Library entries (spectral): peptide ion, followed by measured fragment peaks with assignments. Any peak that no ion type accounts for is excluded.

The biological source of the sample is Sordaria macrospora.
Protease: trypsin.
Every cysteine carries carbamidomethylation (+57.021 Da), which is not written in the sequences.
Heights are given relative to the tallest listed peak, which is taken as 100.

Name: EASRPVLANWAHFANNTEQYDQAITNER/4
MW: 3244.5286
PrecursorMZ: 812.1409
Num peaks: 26
244.094 7 DQ internal
407.157 7 QYD internal
418.205 8 y3
519.252 85 y4
632.335 100 y5
666.843 5 b12(2+)
703.376 81 y6
740.379 5 b13(2+)
775.901 8 b14(2+)
814.402 16 y7-NH3
824.476 5 b8
831.440 42 y7
929.430 8 y8-NH3
931.961 11 b17-NH3(2+)
938.505 10 b9
946.454 94 y8
1004.978 3 b18(2+)
1069.018 15 b19(2+)
1109.512 54 y9
1124.590 6 b10
1195.607 37 b11
1220.540 7 y10-NH3
1237.558 18 y10
1332.658 6 b12
1778.873 15 b16
2008.948 24 b18
ID confidence: high, 99%

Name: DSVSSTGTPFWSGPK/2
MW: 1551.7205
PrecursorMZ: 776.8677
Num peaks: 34
120.081 2 immonium F
129.102 9 y1-H2O
147.113 4 y1
159.091 6 immonium W
159.113 7 SV-CO internal
169.098 4 SV-H2O internal
175.071 11 a2
185.056 6 b2-H2O
187.108 13 SV internal
203.066 25 b2
244.165 5 y2
245.129 2 PF internal
256.129 16 GTP internal
274.140 6 a3
284.124 65 b3-H2O
301.187 13 y3
302.135 17 b3
371.157 14 b4-H2O
388.219 29 y4
389.167 17 b4
574.297 25 y5
721.364 2 y6
800.406 3 y7-H2O
818.420 100 y7
919.468 15 y8
958.475 9 y9-H2O
959.478 9 y9-H2O M+1
976.491 50 y9
1059.527 2 y10-H2O
1077.537 27 y10
1078.540 31 y10 M+1
1164.569 13 y11
1233.583 3 y12-H2O
1251.600 16 y12
ID confidence: high, 99%

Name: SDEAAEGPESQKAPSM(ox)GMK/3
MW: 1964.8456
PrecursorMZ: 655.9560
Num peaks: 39
147.113 9 y1
155.081 8 GP internal
173.092 11 EA-CO internal
175.071 36 a2
185.056 8 b2-H2O
201.087 33 EA internal
203.066 96 b2
227.102 10 PE internal
245.076 20 DE internal
284.124 8 EGP internal
314.097 17 b3-H2O
316.113 15 DEA internal
332.108 55 b3
335.173 14 y3
385.134 16 b4-H2O
403.146 29 b4
474.183 7 b5
621.808 12 y12-CH4SO(2+)
650.321 46 y13-CH4SO(2+)
653.809 35 y12(2+)
666.294 74 y6
673.333 33 y7-CH4SO
682.319 100 y13(2+)
714.843 17 y14-CH4SO(2+)
738.320 14 y14-NH3(2+)
746.841 55 y14(2+)
750.360 41 y15-CH4SO(2+)
782.359 88 y15(2+)
785.876 31 y16-CH4SO(2+)
801.429 18 y8-CH4SO
809.370 8 y16-NH3(2+)
817.877 55 y16(2+)
865.432 57 y8
873.389 10 y17-H2O(2+)
882.399 25 y17(2+)
993.485 7 y9
1016.510 13 y10-CH4SO
1080.519 27 y10
1363.628 6 y13
ID confidence: fairly high, 95%